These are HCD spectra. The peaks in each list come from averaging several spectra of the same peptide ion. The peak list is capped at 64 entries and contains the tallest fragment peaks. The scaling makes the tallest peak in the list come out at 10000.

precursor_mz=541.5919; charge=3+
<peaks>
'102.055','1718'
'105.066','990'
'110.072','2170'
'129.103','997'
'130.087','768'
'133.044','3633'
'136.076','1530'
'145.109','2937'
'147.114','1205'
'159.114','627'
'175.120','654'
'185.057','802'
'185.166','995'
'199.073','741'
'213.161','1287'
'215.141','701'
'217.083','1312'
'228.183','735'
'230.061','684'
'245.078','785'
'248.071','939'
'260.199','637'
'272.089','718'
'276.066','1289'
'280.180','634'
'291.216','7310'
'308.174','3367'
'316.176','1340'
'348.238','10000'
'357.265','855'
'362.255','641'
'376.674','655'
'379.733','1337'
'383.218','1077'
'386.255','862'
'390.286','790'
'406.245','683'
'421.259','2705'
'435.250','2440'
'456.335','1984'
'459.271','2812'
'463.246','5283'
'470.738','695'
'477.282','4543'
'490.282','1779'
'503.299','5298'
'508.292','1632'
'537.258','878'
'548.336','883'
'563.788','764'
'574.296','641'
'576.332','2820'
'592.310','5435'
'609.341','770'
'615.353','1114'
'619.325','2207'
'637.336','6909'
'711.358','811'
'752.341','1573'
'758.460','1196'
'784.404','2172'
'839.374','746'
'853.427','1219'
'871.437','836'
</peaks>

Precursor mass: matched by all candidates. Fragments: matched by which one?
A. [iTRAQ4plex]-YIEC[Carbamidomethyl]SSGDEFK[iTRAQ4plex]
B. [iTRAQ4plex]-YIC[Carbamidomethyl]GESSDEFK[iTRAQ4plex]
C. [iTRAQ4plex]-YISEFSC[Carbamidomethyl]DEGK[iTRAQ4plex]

C
A count of matched b and y ions gives 4 for A, 3 for B and 13 for C.

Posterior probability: 99%
Labelled peaks: [(102.06, "imm. E"), (133.04, "imm. C(cam)"), (136.08, "imm. Y"), (145.11, "tag ion"), (199.07, "internal-SE-H2O"), (217.08, "internal-SE"), (230.06, "internal-SC[Carbamidomethyl]-H2O"), (245.08, "internal-DE"), (248.07, "internal-SC[Carbamidomethyl]"), (276.07, "internal-C[Carbamidomethyl]D"), (280.18, "a1"), (291.22, "y1"), (308.17, "b1"), (348.24, "y2"), (376.67, "y5²⁺"), (421.26, "b2"), (459.27, "y3-H2O"), (477.28, "y3"), (490.28, "b3-H2O"), (508.29, "b3"), (574.30, "y4-H2O"), (592.31, "y4"), (609.34, "a4"), (619.33, "b4-H2O"), (637.34, "b4"), (752.34, "y5"), (784.40, "b5"), (839.37, "y6"), (853.43, "b6-H2O"), (871.44, "b6")]